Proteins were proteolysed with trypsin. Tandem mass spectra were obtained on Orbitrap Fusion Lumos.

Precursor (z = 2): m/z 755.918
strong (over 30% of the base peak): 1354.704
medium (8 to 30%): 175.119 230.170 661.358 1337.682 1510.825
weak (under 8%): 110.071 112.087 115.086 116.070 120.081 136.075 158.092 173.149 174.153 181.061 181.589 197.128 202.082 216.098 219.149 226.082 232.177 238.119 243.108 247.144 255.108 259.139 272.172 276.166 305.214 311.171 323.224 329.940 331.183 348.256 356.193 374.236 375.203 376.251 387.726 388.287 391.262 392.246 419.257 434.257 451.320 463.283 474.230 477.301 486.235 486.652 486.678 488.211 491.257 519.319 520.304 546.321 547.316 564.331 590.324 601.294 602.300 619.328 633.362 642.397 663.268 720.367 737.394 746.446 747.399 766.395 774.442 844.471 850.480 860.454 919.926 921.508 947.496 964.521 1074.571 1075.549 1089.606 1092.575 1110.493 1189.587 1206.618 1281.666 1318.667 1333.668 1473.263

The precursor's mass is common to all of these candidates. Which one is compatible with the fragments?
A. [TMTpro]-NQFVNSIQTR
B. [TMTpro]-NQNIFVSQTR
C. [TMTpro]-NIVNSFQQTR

Result: B, [TMTpro]-NQNIFVSQTR. b and y ions matched to peaks: 6 for A, 13 for B and 5 for C.

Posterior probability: 99%
Peak identities: 175.119 y1 | 276.166 y2 | 491.257 y4 | 590.324 y5 | 737.394 y6 | 850.480 y7 | 964.521 y8 | 1092.575 y9 | 419.257 b1 | 547.316 b2 | 661.358 b3 | 774.442 b4 | 921.508 b5 | 158.092 y1-NH3 | 259.139 y2-NH3 | 474.230 y4-NH3 | 720.367 y6-NH3 | 947.496 y8-NH3 | 1074.571 y9-H2O | 1075.549 y9-NH3 | 1089.606 b7-H2O | 391.262 a1 | 519.319 a2 | 633.362 a3 | 746.446 a4 | 747.399 precursor-NH3++ | 1510.825 precursor | 356.193 internal QNI | 375.203 internal NIF | 112.087 imm. R-NH3 | 120.081 imm. F | 305.214 intact tag